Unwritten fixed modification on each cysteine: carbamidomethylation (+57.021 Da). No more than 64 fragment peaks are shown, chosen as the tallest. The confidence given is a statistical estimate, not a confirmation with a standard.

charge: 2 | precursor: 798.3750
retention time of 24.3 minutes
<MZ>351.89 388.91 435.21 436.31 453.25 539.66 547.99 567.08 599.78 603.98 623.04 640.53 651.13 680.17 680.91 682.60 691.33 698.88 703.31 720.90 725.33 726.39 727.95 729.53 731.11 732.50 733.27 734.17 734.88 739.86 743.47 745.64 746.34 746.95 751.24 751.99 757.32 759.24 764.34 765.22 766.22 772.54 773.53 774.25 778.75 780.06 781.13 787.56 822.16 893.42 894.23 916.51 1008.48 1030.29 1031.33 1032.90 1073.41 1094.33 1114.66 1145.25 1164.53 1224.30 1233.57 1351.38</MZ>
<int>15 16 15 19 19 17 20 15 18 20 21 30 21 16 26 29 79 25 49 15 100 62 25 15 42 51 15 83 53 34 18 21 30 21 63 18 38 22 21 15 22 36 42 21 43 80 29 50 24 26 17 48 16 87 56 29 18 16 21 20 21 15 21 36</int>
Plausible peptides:
1. VDTHIHAAACMNQK: 0.99
Mods: only the fixed ones
Labelled peaks:
ion	m/z
b4-H2O+	435.21
b4+	453.25
y5+	680.17
y12++	691.33
b6+	703.31
b13++	725.33
y6+	751.24
b7+	774.25
y7+	822.16
y8+	893.42
y8+ 13C	894.23
b9+	916.51
y9+	1030.29
y9+ 13C	1031.33

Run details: Proteins were cut into peptides with trypsin. Fragmented by CID. Fragment tolerance: 0.5 m/z.